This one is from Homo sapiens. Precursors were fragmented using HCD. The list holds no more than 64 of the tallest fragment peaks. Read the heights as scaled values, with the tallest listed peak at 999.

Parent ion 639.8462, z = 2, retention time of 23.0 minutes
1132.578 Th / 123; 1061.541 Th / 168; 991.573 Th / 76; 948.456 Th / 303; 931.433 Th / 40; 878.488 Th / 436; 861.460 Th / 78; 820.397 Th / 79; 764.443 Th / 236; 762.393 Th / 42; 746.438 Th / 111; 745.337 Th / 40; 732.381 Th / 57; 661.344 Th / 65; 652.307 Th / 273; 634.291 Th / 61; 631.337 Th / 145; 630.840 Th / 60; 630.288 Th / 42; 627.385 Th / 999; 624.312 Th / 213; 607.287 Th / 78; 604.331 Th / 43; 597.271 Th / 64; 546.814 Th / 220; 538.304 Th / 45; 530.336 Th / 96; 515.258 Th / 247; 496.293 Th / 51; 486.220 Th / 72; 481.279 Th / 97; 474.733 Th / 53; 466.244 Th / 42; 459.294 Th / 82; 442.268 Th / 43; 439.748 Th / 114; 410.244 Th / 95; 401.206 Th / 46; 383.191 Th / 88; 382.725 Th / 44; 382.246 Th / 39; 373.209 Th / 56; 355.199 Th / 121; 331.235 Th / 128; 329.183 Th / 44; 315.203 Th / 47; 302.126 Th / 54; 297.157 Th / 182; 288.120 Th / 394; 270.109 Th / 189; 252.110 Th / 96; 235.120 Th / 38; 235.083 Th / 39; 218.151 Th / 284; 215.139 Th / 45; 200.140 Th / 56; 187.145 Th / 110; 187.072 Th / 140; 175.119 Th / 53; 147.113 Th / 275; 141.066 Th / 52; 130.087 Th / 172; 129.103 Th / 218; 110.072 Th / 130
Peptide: ADTINHPAQLAK
Estimated confidence: near certain, 99%
Competing matches: n/a
Mass error: +3.9 ppm
Intensity explained: 85%
Cleavages seen: 11 of 11
Protein: Voltage-dependent L-type calcium channel subunit beta-3 (CACNB3, P54284)
Position in protein: 271-282
Taxon: Homo sapiens
Residues whose order the peaks leave open: none
Assignments:
110.07	H immonium
129.10	y1-H2O
130.09	y1-NH3
147.11	y1
187.07	b2
187.15	int. TI-CO
200.14	y2-H2O
215.14	int. TI
218.15	y2
235.12	int. HP
252.11	int. NH
270.11	b3-H2O
288.12	b3
297.16	int. PAQ
329.18	int. TIN
331.24	y3
373.21	a4
382.73	y7²⁺
383.19	b4-H2O
401.21	b4
410.24	int. PAQL
439.75	y8²⁺
442.27	y4-NH3
459.29	y4
466.24	int. TINH
474.73	b9²⁺
481.28	int. PAQLA
496.29	y9²⁺
530.34	y5
538.30	y10-NH3²⁺
546.81	y10²⁺
604.33	y11²⁺
624.31	a6
627.39	y6
630.84	p-H2O²⁺
631.34	p-NH3²⁺
634.29	b6-H2O
652.31	b6
764.44	y7
820.40	b8
861.46	y8-NH3
878.49	y8
931.43	b9-NH3
948.46	b9
991.57	y9
1061.54	b10
1132.58	b11